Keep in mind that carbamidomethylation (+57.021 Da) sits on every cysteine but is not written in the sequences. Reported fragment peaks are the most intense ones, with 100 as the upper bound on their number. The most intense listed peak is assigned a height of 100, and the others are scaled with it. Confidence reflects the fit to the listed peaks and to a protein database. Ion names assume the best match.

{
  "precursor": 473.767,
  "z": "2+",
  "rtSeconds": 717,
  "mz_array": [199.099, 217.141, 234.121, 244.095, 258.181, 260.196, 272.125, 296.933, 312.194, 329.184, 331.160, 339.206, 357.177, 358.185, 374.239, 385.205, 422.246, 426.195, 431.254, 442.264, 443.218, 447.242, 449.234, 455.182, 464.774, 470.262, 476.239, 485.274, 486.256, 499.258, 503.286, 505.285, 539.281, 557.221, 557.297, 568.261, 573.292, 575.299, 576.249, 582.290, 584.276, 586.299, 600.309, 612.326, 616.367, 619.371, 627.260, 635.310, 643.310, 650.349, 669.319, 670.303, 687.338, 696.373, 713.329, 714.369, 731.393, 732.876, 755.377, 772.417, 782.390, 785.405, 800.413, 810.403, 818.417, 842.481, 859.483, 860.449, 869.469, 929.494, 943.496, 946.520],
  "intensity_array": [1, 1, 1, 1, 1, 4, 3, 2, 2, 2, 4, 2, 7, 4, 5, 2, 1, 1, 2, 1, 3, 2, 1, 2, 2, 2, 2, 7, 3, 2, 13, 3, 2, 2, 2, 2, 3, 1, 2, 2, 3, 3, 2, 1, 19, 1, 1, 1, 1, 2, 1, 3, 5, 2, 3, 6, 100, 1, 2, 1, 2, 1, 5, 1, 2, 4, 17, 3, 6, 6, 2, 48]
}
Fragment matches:
260.196 y2
374.239 y3
503.286 y4
616.367 y5
731.393 y6
859.483 y7
331.160 b3
573.292 b5
687.338 b6
800.413 b7
485.274 y4-18
486.256 y4-17
714.369 y6-17
669.319 b6-18
670.303 b6-17
772.417 a7
946.520 p
357.177 int IEN
470.262 int IENL
Call: SKDIENLK, 99%
Modified residues: none; Formula: C40H71N11O15; Backbone bonds with an ion: 7 of 7; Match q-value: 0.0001

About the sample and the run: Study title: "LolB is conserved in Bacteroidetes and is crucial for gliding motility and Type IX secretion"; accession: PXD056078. The biological material was derived from Flavobacterium johnsoniae. Peptides were produced with trypsin as the protease. Source instrument: timsTOF Pro.